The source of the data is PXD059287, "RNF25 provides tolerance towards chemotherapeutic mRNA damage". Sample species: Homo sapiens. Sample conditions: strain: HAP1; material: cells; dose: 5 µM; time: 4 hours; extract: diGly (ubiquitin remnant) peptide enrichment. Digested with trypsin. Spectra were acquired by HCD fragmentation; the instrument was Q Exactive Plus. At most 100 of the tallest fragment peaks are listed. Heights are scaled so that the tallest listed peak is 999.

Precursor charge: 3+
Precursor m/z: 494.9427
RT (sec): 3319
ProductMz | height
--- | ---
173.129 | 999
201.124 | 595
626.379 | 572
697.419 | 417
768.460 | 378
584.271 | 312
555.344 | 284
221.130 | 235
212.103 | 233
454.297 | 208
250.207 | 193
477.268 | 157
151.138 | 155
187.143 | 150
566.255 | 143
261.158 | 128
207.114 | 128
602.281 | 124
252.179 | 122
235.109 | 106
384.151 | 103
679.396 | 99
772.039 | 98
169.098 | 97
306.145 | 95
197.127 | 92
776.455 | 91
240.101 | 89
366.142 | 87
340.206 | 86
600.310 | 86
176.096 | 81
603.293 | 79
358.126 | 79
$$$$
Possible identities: {"TVEGAGSIAAATGFVK(+4.03)": 0.99}
Explained intensity: 64%
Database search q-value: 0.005
Protein's organism: Homo sapiens
Interpreted peaks: 151.138 y(1), 173.129 a(2), 201.124 b(2), 250.207 y(2), 306.145 internal TGF, 340.206 y(7)-H2O^2, 454.297 y(4), 555.344 y(5), 584.271 b(7)-H2O, 602.281 b(7), 626.379 y(6), 697.419 y(7), 768.460 y(8)